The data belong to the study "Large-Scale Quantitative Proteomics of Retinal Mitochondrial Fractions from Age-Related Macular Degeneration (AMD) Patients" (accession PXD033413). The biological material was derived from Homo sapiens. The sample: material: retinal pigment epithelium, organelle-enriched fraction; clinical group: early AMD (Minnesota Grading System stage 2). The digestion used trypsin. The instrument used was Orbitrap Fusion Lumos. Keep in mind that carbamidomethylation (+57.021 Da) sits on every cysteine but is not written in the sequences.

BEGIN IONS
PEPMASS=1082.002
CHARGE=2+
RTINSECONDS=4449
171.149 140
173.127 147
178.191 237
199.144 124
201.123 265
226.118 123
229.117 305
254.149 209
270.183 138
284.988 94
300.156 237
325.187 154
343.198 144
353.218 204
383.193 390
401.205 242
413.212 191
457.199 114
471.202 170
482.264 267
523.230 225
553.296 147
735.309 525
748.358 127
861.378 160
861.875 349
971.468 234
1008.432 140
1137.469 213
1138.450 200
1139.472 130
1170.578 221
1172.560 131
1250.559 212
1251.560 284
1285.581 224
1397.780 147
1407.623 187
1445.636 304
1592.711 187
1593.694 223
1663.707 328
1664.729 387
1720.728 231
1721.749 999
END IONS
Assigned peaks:
413.212: y3
971.468: y8
1170.578: y10
1285.581: y11
1445.636: y12
1592.711: y13
1663.707: y14
229.117: b2
300.156: b3
401.205: b4
383.193: b4-H2O
482.264: b5-H2O
553.296: b6-H2O
201.123: a2
343.198: int. ATVA
Proposed peptide: DLATVAFCDAQSTQEIHEK
Assignment confidence: high
Competing matches: none found
Molecular formula: C91H143N25O34S | Share of listed intensity explained: 35% | Protein: C-terminal-binding protein 2 (CTBP2, P56545) | Residues: 53-71 | Organism: Homo sapiens | Measured neutral mass: 2161.989 Da
Probable second peptide in the scan: VVATAPGCGVIECIPDCTSR/2 at m/z 1081.50, with b2 199.144, b3 270.183, y4 523.230, y6 735.309, y9 1137.469